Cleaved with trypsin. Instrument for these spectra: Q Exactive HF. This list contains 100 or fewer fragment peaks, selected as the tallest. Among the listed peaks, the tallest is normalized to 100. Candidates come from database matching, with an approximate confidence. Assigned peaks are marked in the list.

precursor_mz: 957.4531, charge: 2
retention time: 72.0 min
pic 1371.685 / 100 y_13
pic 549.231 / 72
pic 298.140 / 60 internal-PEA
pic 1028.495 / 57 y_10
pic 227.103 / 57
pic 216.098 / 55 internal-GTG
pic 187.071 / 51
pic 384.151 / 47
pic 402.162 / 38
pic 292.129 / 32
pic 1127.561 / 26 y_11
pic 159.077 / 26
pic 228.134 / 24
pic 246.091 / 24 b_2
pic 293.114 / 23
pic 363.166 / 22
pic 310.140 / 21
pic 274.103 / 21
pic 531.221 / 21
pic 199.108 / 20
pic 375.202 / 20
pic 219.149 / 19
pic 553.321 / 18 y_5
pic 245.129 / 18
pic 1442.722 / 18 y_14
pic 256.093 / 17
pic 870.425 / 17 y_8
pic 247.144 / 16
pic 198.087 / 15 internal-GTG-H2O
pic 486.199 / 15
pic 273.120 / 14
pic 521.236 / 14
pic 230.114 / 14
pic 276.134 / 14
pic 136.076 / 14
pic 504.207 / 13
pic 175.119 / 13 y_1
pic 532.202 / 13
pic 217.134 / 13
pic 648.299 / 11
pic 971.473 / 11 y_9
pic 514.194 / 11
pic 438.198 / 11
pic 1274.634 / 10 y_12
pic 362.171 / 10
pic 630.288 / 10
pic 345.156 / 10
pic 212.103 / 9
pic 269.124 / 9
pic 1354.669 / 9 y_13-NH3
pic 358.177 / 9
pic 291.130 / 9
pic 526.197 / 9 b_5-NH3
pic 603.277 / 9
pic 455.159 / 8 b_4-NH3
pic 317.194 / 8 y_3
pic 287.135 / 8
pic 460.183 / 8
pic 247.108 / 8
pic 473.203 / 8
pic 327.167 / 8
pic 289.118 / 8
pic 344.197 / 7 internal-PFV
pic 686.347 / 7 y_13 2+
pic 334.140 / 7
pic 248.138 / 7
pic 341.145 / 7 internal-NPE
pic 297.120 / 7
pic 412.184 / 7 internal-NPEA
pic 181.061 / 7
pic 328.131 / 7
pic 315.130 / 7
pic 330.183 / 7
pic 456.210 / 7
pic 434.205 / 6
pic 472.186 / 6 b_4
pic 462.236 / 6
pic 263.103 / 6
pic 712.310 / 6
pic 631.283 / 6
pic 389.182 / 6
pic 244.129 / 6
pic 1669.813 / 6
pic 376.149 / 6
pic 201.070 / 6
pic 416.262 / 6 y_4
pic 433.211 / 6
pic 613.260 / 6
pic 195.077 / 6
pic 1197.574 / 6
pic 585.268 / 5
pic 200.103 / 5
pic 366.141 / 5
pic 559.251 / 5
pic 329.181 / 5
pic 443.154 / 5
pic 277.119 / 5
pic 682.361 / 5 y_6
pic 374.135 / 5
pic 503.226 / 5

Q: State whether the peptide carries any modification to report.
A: None to report.

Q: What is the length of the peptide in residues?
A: The peptide has 18 residues.

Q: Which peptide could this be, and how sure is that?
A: MNPEAPFVGTGMEHVAAR, probability 99%

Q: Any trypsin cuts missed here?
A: Missed cleavages: none.